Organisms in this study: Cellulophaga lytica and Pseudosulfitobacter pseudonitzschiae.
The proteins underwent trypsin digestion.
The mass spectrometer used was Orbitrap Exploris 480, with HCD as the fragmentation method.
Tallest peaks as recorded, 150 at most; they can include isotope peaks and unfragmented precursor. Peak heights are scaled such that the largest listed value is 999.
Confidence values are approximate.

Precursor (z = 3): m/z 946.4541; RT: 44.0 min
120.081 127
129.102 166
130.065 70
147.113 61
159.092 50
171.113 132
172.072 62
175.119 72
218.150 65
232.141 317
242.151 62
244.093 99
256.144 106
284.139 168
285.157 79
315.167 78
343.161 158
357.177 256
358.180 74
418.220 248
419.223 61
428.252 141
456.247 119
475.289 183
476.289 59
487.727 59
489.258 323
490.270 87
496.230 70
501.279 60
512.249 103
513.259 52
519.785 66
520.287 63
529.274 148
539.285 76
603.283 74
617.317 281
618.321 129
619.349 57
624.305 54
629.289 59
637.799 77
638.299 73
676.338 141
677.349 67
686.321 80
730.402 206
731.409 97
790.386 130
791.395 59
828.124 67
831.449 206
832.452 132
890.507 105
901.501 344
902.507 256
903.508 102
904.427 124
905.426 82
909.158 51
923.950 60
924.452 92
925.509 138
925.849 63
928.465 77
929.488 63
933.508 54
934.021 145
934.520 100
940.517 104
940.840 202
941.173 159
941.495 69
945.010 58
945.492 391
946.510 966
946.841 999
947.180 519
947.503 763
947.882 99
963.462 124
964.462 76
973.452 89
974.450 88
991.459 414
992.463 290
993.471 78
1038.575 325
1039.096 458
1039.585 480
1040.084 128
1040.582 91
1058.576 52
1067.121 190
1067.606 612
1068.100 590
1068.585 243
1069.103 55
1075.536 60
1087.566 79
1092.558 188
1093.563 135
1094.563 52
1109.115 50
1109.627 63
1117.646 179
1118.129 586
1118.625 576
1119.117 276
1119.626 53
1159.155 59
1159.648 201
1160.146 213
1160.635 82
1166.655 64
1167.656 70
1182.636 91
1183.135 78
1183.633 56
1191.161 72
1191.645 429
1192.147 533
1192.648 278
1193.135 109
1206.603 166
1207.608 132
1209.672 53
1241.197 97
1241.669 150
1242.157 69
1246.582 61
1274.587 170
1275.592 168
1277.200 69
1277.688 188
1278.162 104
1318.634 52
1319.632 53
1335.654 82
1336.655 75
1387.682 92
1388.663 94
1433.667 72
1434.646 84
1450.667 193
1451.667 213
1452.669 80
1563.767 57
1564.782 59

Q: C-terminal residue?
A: R, that is, arginine.

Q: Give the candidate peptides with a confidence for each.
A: SRDGIFNNSPWIDENFNTLQAWGR - 99%

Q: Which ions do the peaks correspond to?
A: immonium F (120.081), immonium W (159.092), y1 (175.119), y2 (232.141), y3 (418.220), y3 isotope (419.223), b9-NH3++ (487.727), y4 (489.258), b9++ (496.230), a5 (501.279), b5-NH3 (512.249), b5 (529.274), y5 (617.317), y5 isotope (618.321), b11-NH3++ (629.289), b11++ (637.799), b11++ isotope (638.299), b6 (676.338), y6 (730.402), y6 isotope (731.409), b7 (790.386), b7 isotope (791.395), y7 (831.449), y7 isotope (832.452), b8 (904.427), b8 isotope (905.426), y15++ (923.950), y15++ isotope (924.452), y8-NH3 (928.465), a9 (963.462), a9 isotope (964.462), b9-H2O (973.452), b9-H2O isotope (974.450), b9 (991.459), b9 isotope (992.463), b9 2nd isotope (993.471), y9-NH3 (1075.536), y9 (1092.558), y9 isotope (1093.563), y9 2nd isotope (1094.563), y10 (1206.603), y10 isotope (1207.608), b11 (1274.587), b11 isotope (1275.592), y11 (1335.654), y11 isotope (1336.655), b12 (1387.682), y12 (1450.667), y12 isotope (1451.667), y12 2nd isotope (1452.669), y13 (1563.767), y13 isotope (1564.782)
Further peaks fit a co-eluting peptide: IGADVM[Oxidation]TGPLSSIEGLLKHPLTDSGLAK, 3+, precursor 946.18. Ions: y1 (147.113), b2 (171.113), y2 (218.150), b3 (242.151), b4 (357.177), b5 (456.247), y5 (475.289), b6 (603.283), y9 (901.501), y11 (1166.655)